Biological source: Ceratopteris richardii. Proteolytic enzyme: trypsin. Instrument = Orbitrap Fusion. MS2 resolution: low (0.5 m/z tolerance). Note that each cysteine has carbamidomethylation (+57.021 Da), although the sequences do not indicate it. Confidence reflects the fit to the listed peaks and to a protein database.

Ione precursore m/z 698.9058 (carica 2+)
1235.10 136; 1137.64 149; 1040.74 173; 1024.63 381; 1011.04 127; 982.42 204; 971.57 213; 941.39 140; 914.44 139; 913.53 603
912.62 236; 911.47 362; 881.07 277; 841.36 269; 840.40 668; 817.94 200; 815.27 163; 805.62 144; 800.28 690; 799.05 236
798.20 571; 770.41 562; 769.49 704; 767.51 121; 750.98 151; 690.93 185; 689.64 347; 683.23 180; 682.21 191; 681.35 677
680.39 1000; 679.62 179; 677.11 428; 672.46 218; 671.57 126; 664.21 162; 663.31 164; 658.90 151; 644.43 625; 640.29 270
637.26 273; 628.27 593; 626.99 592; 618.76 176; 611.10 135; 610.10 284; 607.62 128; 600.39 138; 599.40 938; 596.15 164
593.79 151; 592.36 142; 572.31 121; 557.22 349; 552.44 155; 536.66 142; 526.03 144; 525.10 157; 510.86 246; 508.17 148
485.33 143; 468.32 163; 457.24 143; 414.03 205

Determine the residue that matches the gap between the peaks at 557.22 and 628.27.
The gap is 71.05, which matches alanine (A), residue mass 71.04.

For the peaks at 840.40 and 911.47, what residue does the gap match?
The gap is 71.07, which matches alanine (A), residue mass 71.04.

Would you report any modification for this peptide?
No, there is none to report.

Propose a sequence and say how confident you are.
GSDILAAAVPEILK
Match confidence: 99%
Close rivals: none in contention

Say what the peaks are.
{"599.40": "y5", "769.49": "y7", "840.40": "y8", "911.47": "y9", "1024.63": "y10", "626.99": "y12++", "557.22": "b6", "628.27": "b7", "798.20": "b9", "485.33": "y4-NH3", "468.32": "b5-H2O", "1137.64": "y11 or b12", "689.64": "parent-H2O++", "600.39": "y5 isotope", "799.05": "b9 isotope", "841.36": "y8 isotope", "912.62": "y9 isotope"}